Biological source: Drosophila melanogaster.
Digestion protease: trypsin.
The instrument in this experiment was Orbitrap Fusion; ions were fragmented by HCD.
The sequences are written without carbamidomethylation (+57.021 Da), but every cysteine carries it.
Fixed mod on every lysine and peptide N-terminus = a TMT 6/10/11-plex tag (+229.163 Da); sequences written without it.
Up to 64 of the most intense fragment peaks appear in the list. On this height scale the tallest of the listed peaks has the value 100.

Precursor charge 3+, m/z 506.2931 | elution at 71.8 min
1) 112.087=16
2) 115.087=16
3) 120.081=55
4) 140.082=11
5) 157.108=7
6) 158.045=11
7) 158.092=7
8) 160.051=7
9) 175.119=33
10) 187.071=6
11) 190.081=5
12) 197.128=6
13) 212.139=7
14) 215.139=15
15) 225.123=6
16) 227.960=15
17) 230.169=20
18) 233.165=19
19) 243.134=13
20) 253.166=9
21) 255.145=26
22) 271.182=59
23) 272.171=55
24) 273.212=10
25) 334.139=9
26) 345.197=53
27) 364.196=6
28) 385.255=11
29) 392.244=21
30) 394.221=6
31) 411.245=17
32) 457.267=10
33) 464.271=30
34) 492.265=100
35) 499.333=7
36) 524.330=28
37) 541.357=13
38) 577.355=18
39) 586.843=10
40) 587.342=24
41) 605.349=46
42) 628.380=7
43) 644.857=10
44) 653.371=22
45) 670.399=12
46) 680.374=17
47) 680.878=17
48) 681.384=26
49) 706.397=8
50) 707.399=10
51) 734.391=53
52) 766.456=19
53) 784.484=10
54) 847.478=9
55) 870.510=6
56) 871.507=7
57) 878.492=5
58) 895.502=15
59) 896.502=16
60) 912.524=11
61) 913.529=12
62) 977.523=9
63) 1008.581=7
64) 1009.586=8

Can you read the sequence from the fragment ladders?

Precursor m/z 506.2931 at 3+ works out to 1515.857 Da neutral mass.

Beginning at water plus a proton (19.018), read the y ions from the C-terminus:
y1 175.119: +156.101 = R
y2 272.171: +97.052 = P
y4 541.357: +269.186 = a gap that could be L/I + R
y5 670.399: +129.042 = E
y7 912.524: +242.125 = a gap that could be E + L/I
Subtracting the last y ion from MH+: 604.34 = a gap, not read here

b ladder as read from the N-terminus, with a proton (1.007) as the base:
b1 345.197: +344.190 = D with the terminal +229.16
b2 492.265: +147.068 = F
b3 605.349: +113.084 = L/I
b4 734.391: +129.042 = E
b5 847.478: +113.087 = L/I

Partial sequence: DFLELE[269.186 Da]PR. Each L may be isoleucine.

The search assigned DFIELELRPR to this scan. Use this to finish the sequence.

LR weighs 269.185, for the gap of 269.186.
Total: 1515.861 Da calculated, 1515.857 Da from the precursor.

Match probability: 99%
Fragment ions:
112.087  imm. R-NH3
120.081  imm. F
157.108  y_1-H2O
158.092  y_1-NH3
175.119  y_1
215.139  internal IE-CO
225.123  internal IE-H2O
230.169  cleaved tag
243.134  internal IE
255.145  y_2-NH3
271.182  y_4^2
272.171  y_2
345.197  b_1
392.244  y_6^2
411.245  y_3-NH3
464.271  a_2
492.265  b_2
524.330  y_4-NH3
541.357  y_4
577.355  a_3
586.843  y_9^2
587.342  b_3-H2O
605.349  b_3
653.371  y_5-NH3
670.399  y_5
706.397  a_4
734.391  b_4
766.456  y_6-NH3
847.478  b_5
895.502  y_7-NH3
896.502  y_7-NH3 iso1
912.524  y_7
913.529  y_7 iso1
1008.581  y_8-NH3